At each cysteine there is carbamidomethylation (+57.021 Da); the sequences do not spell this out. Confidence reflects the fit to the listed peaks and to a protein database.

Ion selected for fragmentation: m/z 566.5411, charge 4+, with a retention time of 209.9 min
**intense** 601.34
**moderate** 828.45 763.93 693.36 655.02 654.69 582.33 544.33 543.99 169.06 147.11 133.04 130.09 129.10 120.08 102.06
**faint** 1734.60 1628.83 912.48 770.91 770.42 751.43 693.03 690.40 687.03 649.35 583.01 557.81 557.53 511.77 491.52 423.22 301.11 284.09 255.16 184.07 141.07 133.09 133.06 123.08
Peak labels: 601.34 = y15+++; 582.33 = y14+++; 129.10 = y1-H2O; 655.02 = y16+++ M+1; 147.11 = y1; 544.33 = y13+++ M+1; 120.08 = F immonium; 169.06 = b2-H2O; 654.69 = y16+++; 133.04 = C(cam) immonium; 130.09 = y1-NH3; 543.99 = y13+++; 102.06 = a1; 284.09 = b3-H2O; 693.03 = y17+++; 423.22 = y3
Peptide call: EGDCGDILRLIRELAEFEK
Probability correct: 0.90
Modified residues: only the fixed ones | Theoretical neutral mass: 2262.1314 Da | Bond coverage: 7 of 18 | Protein: Thialysine N-epsilon-acetyltransferase (SAT2, Q96F10) | Location: 11-29

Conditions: The specimen is from Homo sapiens. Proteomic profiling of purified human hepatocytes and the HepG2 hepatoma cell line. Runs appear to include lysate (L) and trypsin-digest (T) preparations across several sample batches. Conditions of this sample: method: Q Exactive, LC-MS/MS. The peptides come from proteins digested with trypsin. Fragmentation was carried out by HCD.